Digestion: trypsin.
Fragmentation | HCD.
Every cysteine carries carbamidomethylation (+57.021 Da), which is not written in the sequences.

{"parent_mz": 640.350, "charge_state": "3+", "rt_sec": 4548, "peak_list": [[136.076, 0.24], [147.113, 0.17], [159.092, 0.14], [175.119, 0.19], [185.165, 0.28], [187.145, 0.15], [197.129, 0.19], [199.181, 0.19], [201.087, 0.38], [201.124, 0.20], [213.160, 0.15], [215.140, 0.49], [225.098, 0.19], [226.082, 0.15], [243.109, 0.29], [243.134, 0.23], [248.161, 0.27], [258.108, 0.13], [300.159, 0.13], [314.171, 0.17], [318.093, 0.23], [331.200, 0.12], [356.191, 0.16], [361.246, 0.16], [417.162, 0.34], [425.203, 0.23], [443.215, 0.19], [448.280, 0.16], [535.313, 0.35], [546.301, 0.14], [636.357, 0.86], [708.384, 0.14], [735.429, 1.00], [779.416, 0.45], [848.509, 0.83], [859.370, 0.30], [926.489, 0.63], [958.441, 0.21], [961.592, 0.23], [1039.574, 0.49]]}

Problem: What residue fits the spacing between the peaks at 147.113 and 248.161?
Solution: A gap of 101.048 fits threonine (T), residue mass 101.048.

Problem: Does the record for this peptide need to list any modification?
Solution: Modifications to report: none.

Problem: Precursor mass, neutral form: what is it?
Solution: Result 1918.028 Da; calc: (m/z − 1.00728) × 3.

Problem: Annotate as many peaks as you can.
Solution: {"147.113": "y_1 +K", "248.161": "y_2 +T", "361.246": "y_3 +L", "448.280": "y_4 +S", "535.313": "y_5 +S", "636.357": "y_6 +T", "735.429": "y_7 +V", "848.509": "y_8 +I", "961.592": "y_9 +I", "243.134": "b_2 +EL", "314.171": "b_3 +A", "443.215": "b_4 +E", "859.370": "b_8", "958.441": "b_9 +V", "425.203": "b_4-H2O", "215.140": "a_2", "185.165": "int. VI-CO", "201.087": "int. AE", "201.124": "int. VT", "213.160": "int. VI", "318.093": "int. SDD", "417.162": "int. VSDD"}

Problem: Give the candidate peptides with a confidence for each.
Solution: ELAEVSDDVIIVTSSLTK
Assignment confidence: near certain
Other contenders: none found
Likely interfering peptide: NQLFAFWLSR (2+, m/z 641.34): y_1 175.119, b_2 243.109, b_3 356.191, y_5 708.384, y_7 926.489, y_8 1039.574